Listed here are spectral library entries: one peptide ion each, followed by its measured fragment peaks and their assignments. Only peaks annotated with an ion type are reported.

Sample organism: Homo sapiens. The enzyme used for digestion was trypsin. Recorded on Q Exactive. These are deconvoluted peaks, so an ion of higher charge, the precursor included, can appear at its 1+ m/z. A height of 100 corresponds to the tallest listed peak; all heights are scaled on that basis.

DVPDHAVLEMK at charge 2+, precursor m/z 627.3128
[147.1127,7%](y1) [185.0922,1%](internal PD-CO) [185.1646,2%](internal VL-CO) [187.1073,28%](a2) [213.0866,2%](internal PD) [213.1591,2%](internal VL) [215.1029,2%](b2) [215.1385,2%](internal LE-CO) [243.1317,2%](internal LE) [278.1530,17%](y2)
[350.1469,1%](internal PDH) [389.1866,1%](y3-H2O) [421.1830,5%](internal PDHA) [471.7390,5%](y8++) [569.7984,2%](y10++) [619.3462,6%](y5) [633.3328,2%](internal PDHAVL) [635.2786,4%](b6) [690.3839,10%](y6) [827.4412,19%](y7)
[847.4224,1%](b8) [942.4669,6%](y8) [976.4761,4%](b9) [1021.5125,12%](y9-H2O) [1039.5228,100%](y9) [1253.6256,13%](prec)
Conf.: confident, 99%